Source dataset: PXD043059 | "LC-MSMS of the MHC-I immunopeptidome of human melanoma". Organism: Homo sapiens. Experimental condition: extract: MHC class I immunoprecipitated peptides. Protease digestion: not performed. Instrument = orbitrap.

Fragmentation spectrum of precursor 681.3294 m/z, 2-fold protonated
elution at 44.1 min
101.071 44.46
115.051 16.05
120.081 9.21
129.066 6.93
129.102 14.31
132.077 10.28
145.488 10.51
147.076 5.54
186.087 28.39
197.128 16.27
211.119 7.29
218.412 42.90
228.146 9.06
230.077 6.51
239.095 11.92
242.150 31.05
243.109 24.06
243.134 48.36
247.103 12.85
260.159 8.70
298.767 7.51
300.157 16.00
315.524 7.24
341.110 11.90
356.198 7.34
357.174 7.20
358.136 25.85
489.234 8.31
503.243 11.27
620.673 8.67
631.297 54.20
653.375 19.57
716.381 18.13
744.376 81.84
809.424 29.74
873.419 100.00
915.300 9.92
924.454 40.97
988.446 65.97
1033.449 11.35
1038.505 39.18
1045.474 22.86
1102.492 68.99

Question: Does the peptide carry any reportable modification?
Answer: Yes, the peptide carries oxidation on M4.

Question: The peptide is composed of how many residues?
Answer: It contains 12 residues.

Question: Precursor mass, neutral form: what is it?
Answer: Using (m/z − 1.00728) × 2, the mass is 1360.644 Da.

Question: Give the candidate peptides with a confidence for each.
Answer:
* ARQM[Oxidation]QLEDGGQL, near certain

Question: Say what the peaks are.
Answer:
immonium Q	101.071
internal-GG	115.051
internal-GQ	186.087
b2-NH3+	211.119
b2+	228.146
internal-DGG	230.077
y2-H2O+	242.150
internal-GGQ	243.109
y2-NH3+	243.134
y2+	260.159
y3-NH3+	300.157
b3+	356.198
y4-NH3+	357.174
internal-DGGQ	358.136
y5+	489.234
b4+	503.243
b5+	631.297
a6+	716.381
b6+	744.376
b7-CH4SO+	809.424
b7+	873.419
b8-CH4SO+	924.454
b8+	988.446
b9+	1045.474
b10+	1102.492

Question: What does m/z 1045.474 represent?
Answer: m/z 1045.474 = b9+; the first 9 residues (ARQMQLEDG), charge 1+.

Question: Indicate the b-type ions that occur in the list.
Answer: b2, b3, b4, b5, b6, b7, b8, b9 and b10.